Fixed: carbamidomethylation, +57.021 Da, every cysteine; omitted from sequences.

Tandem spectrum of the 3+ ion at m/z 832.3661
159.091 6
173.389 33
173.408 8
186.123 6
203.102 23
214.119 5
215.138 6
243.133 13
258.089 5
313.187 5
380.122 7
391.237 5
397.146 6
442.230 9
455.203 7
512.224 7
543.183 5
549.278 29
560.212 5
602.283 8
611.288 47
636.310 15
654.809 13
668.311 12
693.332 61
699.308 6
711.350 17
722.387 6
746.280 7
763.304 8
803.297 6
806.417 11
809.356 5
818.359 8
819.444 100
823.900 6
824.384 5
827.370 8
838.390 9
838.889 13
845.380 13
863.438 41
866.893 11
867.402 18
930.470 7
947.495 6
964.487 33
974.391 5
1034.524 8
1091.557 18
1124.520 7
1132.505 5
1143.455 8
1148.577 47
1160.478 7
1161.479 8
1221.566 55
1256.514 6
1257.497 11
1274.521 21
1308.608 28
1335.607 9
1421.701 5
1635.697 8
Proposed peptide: GNNGAYDAGPGWNPCTGLGSPYGGR - 99%
Chemical formula: C106H151N33O36S
Calculated mass: 2494.0720 Da
Error: +1.8 ppm
Share of listed intensity explained: 52%
Observed mass: 2494.076 Da
Order not shown by the fragments: G1-A8, P10-G11, P21-R25
Marked peaks:
mz,ion
693.332,y7+
1221.566,y12+
611.288,y12++
863.438,y9+
964.487,y10+
549.278,y5+
1274.521,b13+
867.402,y17++ M+1
636.310,y6+
838.889,y16++ M+1
668.311,y13++
806.417,y8+
1257.497,b13-NH3+
866.893,y17++
1335.607,y13+
838.390,y16++
1143.455,b12-NH3+
602.283,y12-H2O++
763.304,b8+
1161.479,b12+ M+1
455.203,int. PGWN
1160.478,b12+
746.280,b8-NH3+
1124.520,y11+
803.297,b9-NH3+
397.146,b5-NH3+
159.091,W immonium
1256.514,b13-H2O+
258.089,int. PC
974.391,b11+
560.212,b6-NH3+
Likely co-fragmented peptide: ELLCGGSQPPYAMIK [z=2] - b2+ 243.133, y3+ 391.237, y6+ 722.387, y7+ 819.444, b8+ 845.380, y10+ 1091.557, y11+ 1148.577, y12+ 1308.608, y13+ 1421.701

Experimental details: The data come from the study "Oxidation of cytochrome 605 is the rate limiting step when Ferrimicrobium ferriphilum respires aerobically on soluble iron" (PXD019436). In terms of species, the sample is from Ferrimicrobium acidiphilum DSM 19497. Sample conditions: run type: fraction series; strain: DSM 19497; material: cells; fraction: basic reverse phase fraction 10. Protein cleavage by trypsin. These are HCD spectra acquired on Orbitrap Fusion.